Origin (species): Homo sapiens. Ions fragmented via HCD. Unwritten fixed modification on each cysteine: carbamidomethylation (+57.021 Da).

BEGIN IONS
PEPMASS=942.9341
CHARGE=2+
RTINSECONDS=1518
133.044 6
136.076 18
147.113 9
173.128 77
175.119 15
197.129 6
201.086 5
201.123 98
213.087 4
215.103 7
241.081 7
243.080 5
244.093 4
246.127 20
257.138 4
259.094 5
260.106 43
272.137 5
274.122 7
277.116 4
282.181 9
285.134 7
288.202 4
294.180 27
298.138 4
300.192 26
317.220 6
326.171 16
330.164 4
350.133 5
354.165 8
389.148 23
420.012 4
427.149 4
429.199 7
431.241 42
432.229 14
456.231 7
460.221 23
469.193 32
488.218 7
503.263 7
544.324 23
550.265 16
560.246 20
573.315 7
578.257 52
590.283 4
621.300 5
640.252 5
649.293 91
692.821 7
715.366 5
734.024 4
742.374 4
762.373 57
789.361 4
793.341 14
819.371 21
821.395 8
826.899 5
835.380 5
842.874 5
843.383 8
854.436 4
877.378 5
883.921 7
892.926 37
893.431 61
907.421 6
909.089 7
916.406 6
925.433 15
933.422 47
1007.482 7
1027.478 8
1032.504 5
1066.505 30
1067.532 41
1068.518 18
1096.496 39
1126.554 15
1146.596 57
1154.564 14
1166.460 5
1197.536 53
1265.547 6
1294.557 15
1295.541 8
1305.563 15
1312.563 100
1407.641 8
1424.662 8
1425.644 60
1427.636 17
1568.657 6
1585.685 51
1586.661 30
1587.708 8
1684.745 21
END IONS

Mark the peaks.
147.113 (y1 +K), 294.180 (y2 +F), 431.241 (y3 +H), 544.324 (y4 +L), 819.371 (y6 +CD), 933.422 (y7 +N), 1096.496 (y8 +Y), 1197.536 (y9 +T), 1312.563 (y10 +D), 1425.644 (y11 +L), 1585.685 (y12 +C), 793.341 (y12(2+)), 1684.745 (y13 +V), 842.874 (y13(2+)), 201.123 (b2 +TV), 300.192 (b3 +V), 460.221 (b4 +C), 573.315 (b5 +L), 916.406 (y7-NH3), 1294.557 (y10-H2O), 1295.541 (y10-NH3), 1407.641 (y11-H2O), 1568.657 (y12-NH3), 282.181 (b3-H2O), 173.128 (a2), 432.229 (a4), 246.127 (int CL-CO), 257.138 (int HF-CO), 260.106 (int VC), 274.122 (int CL), 285.134 (int HF), 330.164 (int LDT), 389.148 (int CLD), 488.218 (int VCLD), 133.044 (Imm-C(cam)), 136.076 (Imm-Y)

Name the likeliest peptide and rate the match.
1. TVVCLDTYNCDLHFK 99%

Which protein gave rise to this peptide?
Heterogeneous nuclear ribonucleoprotein U (HNRNPU, Q00839), residues 286 to 300.

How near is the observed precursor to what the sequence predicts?
The computed m/z is 942.9346; the error is therefore -0.5 ppm.

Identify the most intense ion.
At m/z 1312.563: y10, corresponding to the last 10 residues (DTYNCDLHFK), charge 1+.

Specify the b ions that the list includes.
b2, b3, b4 and b5.